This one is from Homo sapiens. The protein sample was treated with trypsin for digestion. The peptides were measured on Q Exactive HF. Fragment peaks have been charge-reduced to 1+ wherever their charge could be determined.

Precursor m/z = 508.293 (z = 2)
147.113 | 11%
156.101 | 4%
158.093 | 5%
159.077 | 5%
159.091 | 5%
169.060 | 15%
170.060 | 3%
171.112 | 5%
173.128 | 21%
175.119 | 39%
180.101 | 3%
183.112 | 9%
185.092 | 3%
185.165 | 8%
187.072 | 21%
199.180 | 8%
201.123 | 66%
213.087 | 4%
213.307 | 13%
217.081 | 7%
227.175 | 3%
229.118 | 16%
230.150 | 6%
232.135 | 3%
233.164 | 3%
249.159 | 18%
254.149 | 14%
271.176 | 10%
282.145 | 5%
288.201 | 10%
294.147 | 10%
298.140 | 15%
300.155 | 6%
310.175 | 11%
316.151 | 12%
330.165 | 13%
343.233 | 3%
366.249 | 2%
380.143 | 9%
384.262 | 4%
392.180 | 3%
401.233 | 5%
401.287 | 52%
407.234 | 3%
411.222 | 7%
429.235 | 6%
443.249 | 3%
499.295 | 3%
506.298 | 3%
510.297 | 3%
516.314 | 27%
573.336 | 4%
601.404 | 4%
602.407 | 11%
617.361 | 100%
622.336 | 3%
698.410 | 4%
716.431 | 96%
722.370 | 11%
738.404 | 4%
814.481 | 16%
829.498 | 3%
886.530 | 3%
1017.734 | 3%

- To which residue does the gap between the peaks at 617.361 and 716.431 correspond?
  Gap 99.070: valine (V), residue mass 99.068.

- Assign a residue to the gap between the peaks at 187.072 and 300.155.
  Gap of 113.083 observed, consistent with residue mass 113.084 for leucine or isoleucine (L/I).

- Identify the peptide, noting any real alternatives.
  EGIVTDLIR
Reliability: 0.99

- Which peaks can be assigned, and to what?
  617.361: y5
716.431: y6
201.123: VT internal
401.287: y3
175.119: y1
516.314: y4
187.072: b2
173.128: VT-CO internal
229.118: DL internal
298.140: VTD-H2O internal
169.060: b2-H2O
330.165: TDL internal
316.151: VTD internal
288.201: y2
271.176: y2-NH3
183.112: VT-H2O internal
199.180: LI-CO internal
217.081: TD internal
429.235: IVTD internal
300.155: b3
158.093: y1-NH3
282.145: b3-H2O
171.112: GI internal
159.077: a2
384.262: y3-NH3
886.530: y8
227.175: LI internal
443.249: TDLI internal

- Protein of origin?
  Stress-70 protein, mitochondrial (HSPA9, P38646), residues 352 to 360.